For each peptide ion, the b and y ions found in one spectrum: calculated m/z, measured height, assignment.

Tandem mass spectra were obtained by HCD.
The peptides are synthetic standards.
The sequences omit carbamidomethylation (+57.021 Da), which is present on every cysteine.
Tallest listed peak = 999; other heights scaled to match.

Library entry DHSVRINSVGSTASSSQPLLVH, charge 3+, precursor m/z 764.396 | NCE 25
```text
156.077 (863) <y1>
253.093 (443) <b2>
255.145 (216) <y2>
289.687 (68) <y5^2+>
368.229 (170) <y3>
411.714 (57) <b7^2+>
455.230 (307) <b8^2+>
484.264 (57) <y9^2+>
504.765 (363) <b9^2+>
519.783 (57) <y10^2+>
533.275 (465) <b10^2+>
570.306 (68) <y11^2+>
576.791 (511) <b11^2+>
578.366 (999) <y5>
595.295 (57) <b5>
613.822 (91) <y12^2+>
627.315 (579) <b12^2+>
642.333 (45) <y13^2+>
662.834 (795) <b13^2+>
706.350 (522) <b14^2+>
708.379 (45) <b6>
749.866 (182) <b15^2+>
793.457 (375) <y7>
822.422 (68) <b7>
857.411 (556) <b17^2+>
880.489 (568) <y8>
909.454 (114) <b8>
962.480 (182) <b19^2+>
967.521 (965) <y9>
976.532 (91) <y19^2+>
1008.522 (238) <b9>
1019.022 (227) <b20^2+>
1020.048 (386) <y20^2+>
1038.558 (431) <y10>
1065.544 (136) <b10>
1068.556 (182) <b21^2+>
1139.605 (91) <y11>
1152.576 (91) <b11>
1283.659 (170) <y13>
```

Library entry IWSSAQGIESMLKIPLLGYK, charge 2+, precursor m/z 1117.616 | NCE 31
```text
147.113 (69) <y1>
300.171 (180) <b2>
310.176 (111) <y2>
367.198 (264) <y3>
387.203 (55) <b3>
480.282 (194) <y4>
545.272 (83) <b5>
593.366 (28) <y5>
673.330 (97) <b6>
690.419 (999) <y6>
730.352 (97) <b7>
781.455 (28) <y14^2+>
803.503 (222) <y7>
843.436 (83) <b8>
845.484 (69) <y15^2+>
881.003 (83) <y16^2+>
924.519 (83) <y17^2+>
931.598 (139) <y8>
968.035 (264) <y18^2+>
972.479 (55) <b9>
1061.074 (83) <y19^2+>
1175.722 (42) <y10>
1262.754 (180) <y11>
1391.797 (208) <y12>
1504.881 (14) <y13>
1544.814 (125) <b14>
1561.902 (125) <y14>
```

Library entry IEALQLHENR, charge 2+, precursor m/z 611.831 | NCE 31
```text
175.119 (90) <y1>
243.134 (849) <b2>
289.162 (340) <y2>
314.171 (949) <b3>
334.677 (30) <y5^2+>
398.707 (100) <y6^2+>
418.204 (310) <y3>
427.255 (110) <b4>
455.249 (290) <y7^2+>
490.767 (689) <y8^2+>
555.263 (999) <y4>
668.347 (819) <y5>
796.406 (849) <y6>
805.457 (50) <b7>
909.490 (360) <y7>
934.499 (50) <b8>
980.527 (789) <y8>
1048.542 (20) <b9>
1109.570 (220) <y9>
```

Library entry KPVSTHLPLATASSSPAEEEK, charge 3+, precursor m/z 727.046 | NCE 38
```text
147.113 (240) <y1>
226.155 (130) <b2>
276.155 (180) <y2>
325.223 (110) <b3>
325.685 (320) <b6^2+>
351.669 (100) <y6^2+>
382.227 (300) <b7^2+>
405.198 (180) <y3>
430.753 (160) <b8^2+>
487.295 (170) <b9^2+>
513.303 (170) <b5>
522.814 (80) <b10^2+>
534.241 (220) <y4>
605.278 (110) <y5>
650.362 (569) <b6>
702.330 (999) <y6>
763.446 (739) <b7>
789.362 (320) <y7>
876.395 (200) <y8>
963.427 (370) <y9>
1034.464 (140) <y10>
1135.511 (150) <y11>
1206.548 (130) <y12>
1319.633 (80) <y13>
```